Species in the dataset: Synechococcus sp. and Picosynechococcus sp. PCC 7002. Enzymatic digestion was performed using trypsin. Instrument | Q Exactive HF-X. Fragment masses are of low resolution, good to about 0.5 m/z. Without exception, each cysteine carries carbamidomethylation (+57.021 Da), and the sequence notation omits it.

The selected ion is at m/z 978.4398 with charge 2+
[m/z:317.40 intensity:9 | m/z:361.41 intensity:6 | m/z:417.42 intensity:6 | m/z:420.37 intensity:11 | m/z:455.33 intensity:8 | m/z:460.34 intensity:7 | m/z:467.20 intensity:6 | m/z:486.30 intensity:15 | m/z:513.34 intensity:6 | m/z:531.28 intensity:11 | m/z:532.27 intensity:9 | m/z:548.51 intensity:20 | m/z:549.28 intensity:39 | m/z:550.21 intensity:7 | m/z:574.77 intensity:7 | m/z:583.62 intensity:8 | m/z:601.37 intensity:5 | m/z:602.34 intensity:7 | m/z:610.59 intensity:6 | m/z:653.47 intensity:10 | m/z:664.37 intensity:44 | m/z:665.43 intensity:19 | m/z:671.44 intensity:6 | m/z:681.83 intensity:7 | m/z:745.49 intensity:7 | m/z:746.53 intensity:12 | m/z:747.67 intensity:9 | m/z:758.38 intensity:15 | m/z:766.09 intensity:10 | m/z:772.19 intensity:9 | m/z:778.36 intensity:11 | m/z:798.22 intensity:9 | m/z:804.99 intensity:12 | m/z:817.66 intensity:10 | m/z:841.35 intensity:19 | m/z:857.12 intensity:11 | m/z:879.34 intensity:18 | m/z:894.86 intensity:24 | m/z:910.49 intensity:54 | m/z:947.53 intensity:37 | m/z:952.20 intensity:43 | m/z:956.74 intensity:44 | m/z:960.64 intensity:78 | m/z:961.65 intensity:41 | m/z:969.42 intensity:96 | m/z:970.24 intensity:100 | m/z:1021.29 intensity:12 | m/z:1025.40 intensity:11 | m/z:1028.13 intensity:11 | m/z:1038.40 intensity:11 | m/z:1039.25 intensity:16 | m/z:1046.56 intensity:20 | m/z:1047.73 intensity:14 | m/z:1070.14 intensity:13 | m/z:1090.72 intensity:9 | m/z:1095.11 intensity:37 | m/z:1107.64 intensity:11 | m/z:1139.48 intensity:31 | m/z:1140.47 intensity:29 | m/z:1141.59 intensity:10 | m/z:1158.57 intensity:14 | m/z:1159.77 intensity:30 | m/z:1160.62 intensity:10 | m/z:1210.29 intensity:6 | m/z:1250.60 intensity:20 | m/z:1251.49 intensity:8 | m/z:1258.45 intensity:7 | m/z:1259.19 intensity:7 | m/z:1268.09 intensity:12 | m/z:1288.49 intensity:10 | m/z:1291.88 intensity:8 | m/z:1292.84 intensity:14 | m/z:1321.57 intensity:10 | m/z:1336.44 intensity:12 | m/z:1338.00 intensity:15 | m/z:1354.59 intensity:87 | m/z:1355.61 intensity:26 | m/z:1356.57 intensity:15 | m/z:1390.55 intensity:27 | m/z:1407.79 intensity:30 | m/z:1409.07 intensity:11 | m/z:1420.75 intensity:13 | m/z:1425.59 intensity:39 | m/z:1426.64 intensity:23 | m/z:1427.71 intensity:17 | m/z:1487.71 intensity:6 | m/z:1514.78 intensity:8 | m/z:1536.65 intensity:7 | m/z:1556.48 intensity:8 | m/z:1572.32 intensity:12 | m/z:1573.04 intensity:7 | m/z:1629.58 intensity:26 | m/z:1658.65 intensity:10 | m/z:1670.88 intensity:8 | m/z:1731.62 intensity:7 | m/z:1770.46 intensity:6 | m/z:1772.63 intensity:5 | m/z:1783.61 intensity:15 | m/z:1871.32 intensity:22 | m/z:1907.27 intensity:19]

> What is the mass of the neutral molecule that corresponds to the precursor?
1954.865 Da. Working: subtract the proton mass 1.00728 from the m/z, then multiply by 2.

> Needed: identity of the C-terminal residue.
Arginine (R).

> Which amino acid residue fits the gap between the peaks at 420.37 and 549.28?
The gap equals 128.91 and corresponds to glutamate (E), which has a residue mass of 129.04.

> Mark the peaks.
420.37 = y4+ | 549.28 = y5+ +E | 664.37 = y6+ +D | 910.49 = y8+ +FV | 1025.40 = y9+ +D | 1139.48 = y10+ +N | 1354.59 = y12+ +SQ | 1425.59 = y13+ +A | 1629.58 = y15+ +GF | 531.28 = b6+ | 602.34 = b7+ +A | 1046.56 = b11+ | 1407.79 = b14+ +FVD | 1536.65 = b15+ +E | 745.49 = y7-H2O+ | 1250.60 = y11-NH3+ | 671.44 = b8-H2O+ | 1390.55 = b14-NH3+ | 969.42 = prec-H2O++ | 550.21 = y5+ iso1 | 665.43 = y6+ iso1 | 1047.73 = b11+ iso1 | 1251.49 = y11-NH3+ iso1 | 1355.61 = y12+ iso1 | 1426.64 = y13+ iso1

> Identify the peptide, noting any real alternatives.
PAGTGFASQNDFVDEGTSR (near certain)